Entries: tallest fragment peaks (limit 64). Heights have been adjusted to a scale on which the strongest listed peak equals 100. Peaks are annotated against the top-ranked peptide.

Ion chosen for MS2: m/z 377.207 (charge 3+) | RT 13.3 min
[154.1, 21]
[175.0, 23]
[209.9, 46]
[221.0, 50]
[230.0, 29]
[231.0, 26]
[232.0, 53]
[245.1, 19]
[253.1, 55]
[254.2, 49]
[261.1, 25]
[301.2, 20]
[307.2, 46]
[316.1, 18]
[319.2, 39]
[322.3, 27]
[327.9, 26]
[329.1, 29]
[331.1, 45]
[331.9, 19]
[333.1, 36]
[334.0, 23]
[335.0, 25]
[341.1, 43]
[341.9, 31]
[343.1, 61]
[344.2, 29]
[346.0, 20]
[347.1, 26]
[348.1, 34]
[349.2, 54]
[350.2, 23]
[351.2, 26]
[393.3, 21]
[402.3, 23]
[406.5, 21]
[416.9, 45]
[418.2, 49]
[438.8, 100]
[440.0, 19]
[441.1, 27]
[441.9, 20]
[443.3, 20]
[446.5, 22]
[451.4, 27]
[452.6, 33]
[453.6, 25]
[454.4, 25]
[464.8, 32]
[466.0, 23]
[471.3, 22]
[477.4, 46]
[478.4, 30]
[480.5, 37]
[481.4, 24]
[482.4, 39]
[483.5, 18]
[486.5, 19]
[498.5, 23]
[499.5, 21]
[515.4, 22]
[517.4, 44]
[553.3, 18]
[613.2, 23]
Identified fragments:
ion	m/z
b5^2+	307.2
y3	319.2
y6^2+	333.1
a3	341.1
b3-H2O	351.2
b7^2+	406.5
y4	418.2
y8^2+	438.8
y5	517.4
b5	613.2
Best hit: RPDPM[Oxidation]VVATK, probable, 90%
Formula: C48H84N14O15S
Monoisotopic mass: 1128.5961 Da
Intensity explained: 21%
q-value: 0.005
Stretches of unproven order: R1-P2, D3-P4, A8-K10

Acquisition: The sample originates from Arabidopsis thaliana. Recorded for this sample: strain: Col-0; material: whole seedlings; genotype: overexpression of GFP-MRF7; treatment: GFP-Trap pull-down; time: 2 weeks; medium: half-strength MS agar; extract: GFP-Trap co-immunoprecipitate, in-gel trypsin digest. The protein sample was treated with trypsin for digestion. Fragmentation: CID; instrument: LTQ Orbitrap Velos. Low-resolution MS/MS; allow 0.5 m/z on fragment masses.